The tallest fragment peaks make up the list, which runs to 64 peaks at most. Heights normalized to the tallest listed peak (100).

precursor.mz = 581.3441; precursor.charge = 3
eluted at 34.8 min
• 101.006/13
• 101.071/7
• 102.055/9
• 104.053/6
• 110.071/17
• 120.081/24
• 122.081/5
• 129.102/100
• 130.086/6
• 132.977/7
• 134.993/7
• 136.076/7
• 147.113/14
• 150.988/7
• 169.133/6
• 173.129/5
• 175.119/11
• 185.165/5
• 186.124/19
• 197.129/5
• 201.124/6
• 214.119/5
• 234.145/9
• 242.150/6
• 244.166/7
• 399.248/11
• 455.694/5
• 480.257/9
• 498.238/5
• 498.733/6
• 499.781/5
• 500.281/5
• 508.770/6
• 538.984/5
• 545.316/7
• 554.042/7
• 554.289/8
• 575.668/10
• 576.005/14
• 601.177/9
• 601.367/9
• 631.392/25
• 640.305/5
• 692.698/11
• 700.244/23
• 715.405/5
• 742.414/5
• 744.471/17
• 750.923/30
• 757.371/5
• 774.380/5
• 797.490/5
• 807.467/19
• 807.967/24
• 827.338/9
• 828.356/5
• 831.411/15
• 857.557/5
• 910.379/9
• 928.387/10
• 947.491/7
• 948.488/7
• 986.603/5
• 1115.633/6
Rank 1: KLAGEKEELLSQIRK (0.99)
Mods: none | Chemical formula: C76H136N22O24 | Calculated monoisotopic mass: 1741.0098 Da | Error: +0.4 ppm | Bond coverage: 8 of 14 | Organism: Homo sapiens
Ion assignments:
- imm(Q), 101.07
- imm(E), 102.06
- y1-H2O, 129.10
- y1-NH3, 130.09
- y1, 147.11
- internal-LAG, 242.15
- b9 2+, 499.78
- b9 2+ M+1, 500.28
- precursor-NH3 3+, 575.67
- precursor-NH3 3+ M+1, 576.01
- y5, 631.39
- y12 2+, 715.41
- y13-NH3 2+, 742.41
- y6, 744.47
- y13 2+, 750.92
- y14 2+, 807.47
- y14 2+ M+1, 807.97
- y7, 857.56
- y8, 986.60

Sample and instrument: Sample organism: Homo sapiens. Sample conditions: run type: fraction series; material: ureter tissue; clinical group: healthy; extract: whole tissue protein extract, OFFGel isoelectric focusing prefractionation, tryptic digest; method: Q Exactive, 120 min reversed-phase gradient, DDA; fraction: OFFGel fraction 3. Proteolytic enzyme: trypsin. Fragmentation: HCD.